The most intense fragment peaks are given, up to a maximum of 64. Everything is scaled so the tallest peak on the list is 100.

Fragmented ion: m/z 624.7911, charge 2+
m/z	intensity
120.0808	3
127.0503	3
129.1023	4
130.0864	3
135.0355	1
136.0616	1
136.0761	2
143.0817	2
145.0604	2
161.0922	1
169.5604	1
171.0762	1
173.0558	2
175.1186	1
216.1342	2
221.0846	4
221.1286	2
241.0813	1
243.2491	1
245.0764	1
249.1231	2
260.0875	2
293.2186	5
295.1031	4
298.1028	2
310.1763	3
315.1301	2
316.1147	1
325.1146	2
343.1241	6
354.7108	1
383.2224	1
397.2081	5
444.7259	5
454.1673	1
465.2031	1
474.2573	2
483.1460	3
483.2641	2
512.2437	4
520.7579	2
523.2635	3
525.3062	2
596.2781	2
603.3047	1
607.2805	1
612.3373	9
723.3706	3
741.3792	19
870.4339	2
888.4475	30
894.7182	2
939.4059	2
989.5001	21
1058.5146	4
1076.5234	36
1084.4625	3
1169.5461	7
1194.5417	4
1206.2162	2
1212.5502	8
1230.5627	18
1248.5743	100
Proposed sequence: GDSTFESKSYK (0.99)
PTMs: none
Theoretical neutral mass: 1247.5670 Da
Precursor mass error: +0.5 ppm
Matched intensity: 73%
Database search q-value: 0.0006
From protein: Fibrinogen alpha chain (FGA, P02671)
Protein positions: 592-602
Protein's organism: Homo sapiens
Observed mass: 1247.568 Da
Fragment annotation:
120.0808	3	F immonium
127.0503	3	n/a
129.1023	4	y(1)-H2O
130.0864	3	y(1)-NH3
135.0355	1	n/a
136.0616	1	n/a
136.0761	2	Y immonium
143.0817	2	n/a
145.0604	2	a(2)
161.0922	1	n/a
169.5604	1	n/a
171.0762	1	n/a
173.0558	2	b(2)
175.1186	1	n/a
216.1342	2	int SK
221.0846	4	n/a
221.1286	2	int TF-CO
241.0813	1	n/a
243.2491	1	n/a
245.0764	1	n/a
249.1231	2	int TF
260.0875	2	b(3)
293.2186	5	n/a
295.1031	4	n/a
298.1028	2	n/a
310.1763	3	y(2)
315.1301	2	n/a
316.1147	1	n/a
325.1146	2	n/a
343.1241	6	b(4)-H2O
354.7108	1	n/a
383.2224	1	n/a
397.2081	5	y(3)
444.7259	5	y(7)++
454.1673	1	n/a
465.2031	1	n/a
474.2573	2	n/a
483.1460	3	n/a
483.2641	2	n/a
512.2437	4	n/a
520.7579	2	n/a
523.2635	3	n/a
525.3062	2	y(4)
596.2781	2	y(10)++
603.3047	1	n/a
607.2805	1	n/a
612.3373	9	y(5)
723.3706	3	y(6)-H2O
741.3792	19	y(6)
870.4339	2	y(7)-H2O
888.4475	30	y(7)
894.7182	2	n/a
939.4059	2	b(9)
989.5001	21	y(8)
1058.5146	4	y(9)-H2O
1076.5234	36	y(9)
1084.4625	3	b(10)-H2O
1169.5461	7	n/a
1194.5417	4	n/a
1206.2162	2	n/a
1212.5502	8	n/a
1230.5627	18	n/a
1248.5743	100	precursor

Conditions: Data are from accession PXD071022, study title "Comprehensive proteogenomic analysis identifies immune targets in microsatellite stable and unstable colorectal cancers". In terms of species, the sample is from Homo sapiens. Experimental condition: material: primary tumor tissue (colon); clinical group: colorectal adenocarcinoma; extract: HLA class I peptides (W6/32 immunoprecipitation). Keep in mind that nobody digested this sample with a protease before measuring it. Mass spectrometer used: Orbitrap Ascend.